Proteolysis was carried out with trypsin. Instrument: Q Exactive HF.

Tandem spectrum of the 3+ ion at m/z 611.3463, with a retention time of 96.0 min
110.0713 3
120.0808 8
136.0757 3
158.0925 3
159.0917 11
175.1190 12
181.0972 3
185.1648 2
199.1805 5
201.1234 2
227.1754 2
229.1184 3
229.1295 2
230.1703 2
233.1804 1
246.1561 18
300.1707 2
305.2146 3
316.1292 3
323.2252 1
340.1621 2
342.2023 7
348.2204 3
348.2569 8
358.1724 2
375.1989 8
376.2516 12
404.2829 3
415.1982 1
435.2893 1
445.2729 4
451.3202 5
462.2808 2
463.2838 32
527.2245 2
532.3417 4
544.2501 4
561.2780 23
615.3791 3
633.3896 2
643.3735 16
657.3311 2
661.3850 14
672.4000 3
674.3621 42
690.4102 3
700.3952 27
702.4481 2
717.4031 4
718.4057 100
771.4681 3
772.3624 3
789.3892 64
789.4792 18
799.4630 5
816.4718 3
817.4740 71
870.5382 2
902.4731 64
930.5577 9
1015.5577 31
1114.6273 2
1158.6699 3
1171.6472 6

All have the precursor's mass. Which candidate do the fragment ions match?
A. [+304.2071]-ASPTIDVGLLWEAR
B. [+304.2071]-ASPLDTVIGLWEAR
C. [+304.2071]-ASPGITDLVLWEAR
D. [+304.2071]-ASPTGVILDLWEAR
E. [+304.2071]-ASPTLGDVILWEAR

Choose D, [+304.2071]-ASPTGVILDLWEAR. Matches among the b and y ions: 10 for A, 8 for B, 8 for C, 17 for D and 10 for E.

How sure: almost certain, 99%
Peak annotations: 158.0925 y1-NH3, 159.0917 W immonium, 175.1190 y1, 199.1805 int. IL-CO, 201.1234 int. LD-CO, 227.1754 int. IL, 229.1184 int. LD, 229.1295 y2-NH3, 246.1561 y2, 300.1707 int. LW, 305.2146 intact tag, 316.1292 int. WE, 342.2023 int. ILD, 348.2569 a1, 358.1724 y3-NH3, 375.1989 y3, 376.2516 b1, 415.1982 int. DLW, 435.2893 a2, 445.2729 b2-H2O, 463.2838 b2, 532.3417 a3, 544.2501 y4-NH3, 561.2780 y4, 633.3896 a4, 643.3735 b4-H2O, 657.3311 y5-NH3, 661.3850 b4, 674.3621 y5, 690.4102 a5, 700.3952 b5-H2O, 718.4057 b5, 772.3624 y6-NH3, 789.3892 y6, 789.4792 a6, 799.4630 b6-H2O, 817.4740 b6, 902.4731 y7, 930.5577 b7, 1015.5577 y8, 1114.6273 y9, 1158.6699 b9, 1171.6472 y10